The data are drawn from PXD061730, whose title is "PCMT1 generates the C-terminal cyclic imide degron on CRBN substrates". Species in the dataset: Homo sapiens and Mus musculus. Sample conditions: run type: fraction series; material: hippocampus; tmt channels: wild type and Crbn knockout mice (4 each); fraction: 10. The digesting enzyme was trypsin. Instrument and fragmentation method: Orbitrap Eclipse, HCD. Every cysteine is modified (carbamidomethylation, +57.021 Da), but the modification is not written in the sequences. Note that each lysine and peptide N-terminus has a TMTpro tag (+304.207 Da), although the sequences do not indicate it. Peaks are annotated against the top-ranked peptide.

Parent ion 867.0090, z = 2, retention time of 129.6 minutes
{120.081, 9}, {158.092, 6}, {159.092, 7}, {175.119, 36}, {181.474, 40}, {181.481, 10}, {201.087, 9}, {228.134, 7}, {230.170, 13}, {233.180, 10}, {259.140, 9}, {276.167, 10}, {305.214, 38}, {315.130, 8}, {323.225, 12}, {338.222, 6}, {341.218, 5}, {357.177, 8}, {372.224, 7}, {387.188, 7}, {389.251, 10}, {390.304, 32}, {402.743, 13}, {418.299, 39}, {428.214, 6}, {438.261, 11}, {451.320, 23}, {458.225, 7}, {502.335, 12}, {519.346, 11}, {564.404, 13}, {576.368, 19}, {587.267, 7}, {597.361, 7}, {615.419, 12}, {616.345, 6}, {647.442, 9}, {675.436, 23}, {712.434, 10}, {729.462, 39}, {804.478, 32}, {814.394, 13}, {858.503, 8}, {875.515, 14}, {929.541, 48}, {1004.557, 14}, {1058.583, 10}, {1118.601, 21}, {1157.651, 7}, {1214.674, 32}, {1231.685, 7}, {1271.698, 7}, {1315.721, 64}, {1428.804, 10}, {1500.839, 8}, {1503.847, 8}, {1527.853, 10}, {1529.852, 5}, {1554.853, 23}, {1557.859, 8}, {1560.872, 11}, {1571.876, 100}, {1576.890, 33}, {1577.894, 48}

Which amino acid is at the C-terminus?
R, that is, arginine.

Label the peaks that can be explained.
y1 at 175.119 | y2 at 276.167 | y3 at 389.251 | y4 at 502.335 | y5 at 615.419 | y6 at 729.462 | y7 at 858.503 | y8 at 929.541 | y9 at 1058.583 | y10 at 1157.651 | y11 at 1214.674 | y12 at 1315.721 | b1 at 418.299 | b2 at 519.346 | b3 at 576.368 | b4 at 675.436 | b5 at 804.478 | b6 at 875.515 | b7 at 1004.557 | b8 at 1118.601 | b9 at 1231.685 | y1-NH3 at 158.092 | y2-NH3 at 259.140 | y3-NH3 at 372.224 | y6-NH3 at 712.434 | a1 at 390.304 | a4 at 647.442 | int(EA) at 201.087 | int(NL) at 228.134 | int(AEN) at 315.130 | int(NLL) at 341.218 | int(ENL) at 357.177 | int(TGVE) at 387.188 | int(AENL) at 428.214 | intact tag at 305.214

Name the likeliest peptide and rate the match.
* ITGVEAENLLLTR - near certain

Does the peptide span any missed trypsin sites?
It has none.

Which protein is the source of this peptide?
Tyrosine-protein phosphatase non-receptor type 11 (PTPN11, Q06124, Homo sapiens), residues 11 to 23 (not unique: other genes encoding it, 1).

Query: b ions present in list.
b1, b2, b3, b4, b5, b6, b7, b8 and b9.

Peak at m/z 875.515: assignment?
It is b6 at m/z 875.515: the first 6 residues (ITGVEA), charge 1+.